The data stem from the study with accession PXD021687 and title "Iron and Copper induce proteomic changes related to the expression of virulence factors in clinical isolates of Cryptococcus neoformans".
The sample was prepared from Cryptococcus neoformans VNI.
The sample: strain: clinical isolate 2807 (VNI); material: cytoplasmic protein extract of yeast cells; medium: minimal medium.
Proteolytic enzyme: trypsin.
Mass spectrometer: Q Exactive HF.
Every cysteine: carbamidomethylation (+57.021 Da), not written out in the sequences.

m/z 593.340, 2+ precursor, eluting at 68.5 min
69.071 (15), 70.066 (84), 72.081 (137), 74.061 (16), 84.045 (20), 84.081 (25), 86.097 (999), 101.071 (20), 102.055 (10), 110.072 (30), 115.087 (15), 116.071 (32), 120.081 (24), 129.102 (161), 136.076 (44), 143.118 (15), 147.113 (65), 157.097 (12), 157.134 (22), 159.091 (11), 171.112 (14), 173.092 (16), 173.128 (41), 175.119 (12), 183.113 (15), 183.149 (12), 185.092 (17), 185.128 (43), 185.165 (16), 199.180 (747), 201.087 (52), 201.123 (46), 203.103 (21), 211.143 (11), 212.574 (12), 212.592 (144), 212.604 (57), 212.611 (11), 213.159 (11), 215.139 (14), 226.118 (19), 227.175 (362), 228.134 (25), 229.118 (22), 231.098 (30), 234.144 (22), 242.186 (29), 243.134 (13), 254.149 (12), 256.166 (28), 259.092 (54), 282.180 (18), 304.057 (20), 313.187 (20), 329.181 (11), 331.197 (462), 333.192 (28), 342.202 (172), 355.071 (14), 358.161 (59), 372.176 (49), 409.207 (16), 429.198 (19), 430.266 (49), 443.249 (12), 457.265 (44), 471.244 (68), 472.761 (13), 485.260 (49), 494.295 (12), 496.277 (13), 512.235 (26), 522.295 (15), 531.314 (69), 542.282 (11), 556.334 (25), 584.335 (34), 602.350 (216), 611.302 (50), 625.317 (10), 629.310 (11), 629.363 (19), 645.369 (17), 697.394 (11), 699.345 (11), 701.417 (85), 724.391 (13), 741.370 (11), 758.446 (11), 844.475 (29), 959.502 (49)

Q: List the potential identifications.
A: ILDE(me)VATVPSK
Confidence in the match: high, 90%

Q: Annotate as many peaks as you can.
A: 147.113 is y1, 234.144 is y2, 331.197 is y3, 430.266 is y4, 531.314 is y5, 602.350 is y6, 701.417 is y7, 844.475 is y8, 959.502 is y9, 227.175 is b2, 342.202 is b3, 485.260 is b4, 129.102 is y1-H2O, 313.187 is y3-H2O, 199.180 is a2, 457.265 is a4, 143.118 is int. VA-CO, 157.097 is int. PS-CO, 171.112 is int. VA, 173.092 is int. AT, 173.128 is int. TV-CO, 183.113 is int. TV-H2O, 185.092 is int. PS, 201.123 is int. TV, 215.139 is int. E(me)V-CO, 229.118 is int. LD, 231.098 is int. DE(me)-CO, 243.134 is int. E(me)V, 259.092 is int. DE(me), 358.161 is int. DE(me)V, 372.176 is int. LDE(me), 429.198 is int. DE(me)VA, 471.244 is int. LDE(me)V, 70.066 is immonium P, 72.081 is immonium V, 74.061 is immonium T, 84.081 is immonium K-NH3, 86.097 is immonium L/I

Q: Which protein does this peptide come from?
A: Small subunit ribosomal protein S17 (CNAG_01170, J9VTE3), residues 34 to 44.